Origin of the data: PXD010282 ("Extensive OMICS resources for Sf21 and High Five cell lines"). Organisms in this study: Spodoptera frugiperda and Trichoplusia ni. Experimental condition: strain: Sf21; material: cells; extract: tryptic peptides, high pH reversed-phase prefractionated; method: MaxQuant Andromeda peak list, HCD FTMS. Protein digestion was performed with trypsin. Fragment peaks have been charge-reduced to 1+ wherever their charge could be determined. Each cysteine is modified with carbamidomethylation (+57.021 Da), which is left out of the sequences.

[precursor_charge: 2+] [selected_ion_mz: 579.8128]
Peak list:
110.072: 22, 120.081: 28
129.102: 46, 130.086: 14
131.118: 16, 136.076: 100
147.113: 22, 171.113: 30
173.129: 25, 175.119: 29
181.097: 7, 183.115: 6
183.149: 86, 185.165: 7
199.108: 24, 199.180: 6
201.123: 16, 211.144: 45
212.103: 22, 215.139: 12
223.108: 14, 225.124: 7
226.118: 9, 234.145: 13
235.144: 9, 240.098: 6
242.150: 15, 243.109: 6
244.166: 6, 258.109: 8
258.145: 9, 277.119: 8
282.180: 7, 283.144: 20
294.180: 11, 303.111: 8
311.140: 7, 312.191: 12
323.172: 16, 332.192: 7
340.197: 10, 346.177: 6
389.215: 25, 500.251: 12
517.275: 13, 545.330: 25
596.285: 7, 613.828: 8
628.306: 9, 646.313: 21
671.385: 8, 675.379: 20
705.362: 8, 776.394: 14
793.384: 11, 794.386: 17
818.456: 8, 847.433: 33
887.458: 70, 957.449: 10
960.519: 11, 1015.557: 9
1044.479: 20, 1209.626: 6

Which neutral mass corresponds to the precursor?
The neutral mass is 1157.611 Da, from (m/z − 1.00728) × 2.

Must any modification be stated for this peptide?
None to report.

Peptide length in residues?
Length: 11 residues.

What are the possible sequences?
TPIAACPTISK
How sure: almost certain

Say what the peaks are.
129.10 = y1-18, 847.43 = y8, 171.11 = a2, 545.33 = y5, 199.11 = b2, 147.11 = y1, 794.39 = b8-18, 776.39 = y7, 130.09 = y1-17, 234.15 = y2, 312.19 = b3, 294.18 = b3-18, 960.52 = y9, 705.36 = y6, 303.11 = AAC internal, 282.18 = PIA internal, 181.10 = b2-18, 596.29 = b6-18

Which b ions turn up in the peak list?
b2 and b3.